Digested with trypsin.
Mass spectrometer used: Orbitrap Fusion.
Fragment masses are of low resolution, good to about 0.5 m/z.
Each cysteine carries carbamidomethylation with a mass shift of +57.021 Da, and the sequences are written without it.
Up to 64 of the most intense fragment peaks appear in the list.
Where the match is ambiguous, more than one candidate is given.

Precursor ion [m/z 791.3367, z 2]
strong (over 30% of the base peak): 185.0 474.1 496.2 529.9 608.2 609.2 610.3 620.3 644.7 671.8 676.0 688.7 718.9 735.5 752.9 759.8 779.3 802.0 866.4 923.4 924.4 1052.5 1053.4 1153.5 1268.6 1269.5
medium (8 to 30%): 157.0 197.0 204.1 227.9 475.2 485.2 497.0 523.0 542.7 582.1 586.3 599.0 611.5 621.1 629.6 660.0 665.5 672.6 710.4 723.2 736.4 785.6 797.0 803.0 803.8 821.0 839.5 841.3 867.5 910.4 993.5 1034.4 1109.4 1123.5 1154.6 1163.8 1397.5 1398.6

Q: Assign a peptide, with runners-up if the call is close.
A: ALEDTEGMDWCVR (99%)

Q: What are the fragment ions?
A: 620.3 y_4; 735.5 y_5 +D; 866.4 y_6 +M; 923.4 y_7 +G; 1052.5 y_8 +E; 1153.5 y_9 +T; 1268.6 y_10 +D; 1397.5 y_11 +E; 185.0 b_2 +AL; 1034.4 y_8-H2O; 867.5 y_6 M+1; 924.4 y_7 M+1; 1053.4 y_8 M+1; 1154.6 y_9 M+1; 1269.5 y_10 M+1

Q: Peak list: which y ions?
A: y4, y5, y6, y7, y8, y9, y10 and y11.

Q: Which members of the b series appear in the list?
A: b2.

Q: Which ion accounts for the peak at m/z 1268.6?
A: For m/z 1268.6, the assignment is y_10: the last 10 residues (DTEGMDWCVR), charge 1+.

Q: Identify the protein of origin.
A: RAP domain-containing protein, chloroplastic (RAP, Q8VZE7), residues 125 to 137 (shared; other genes: 3).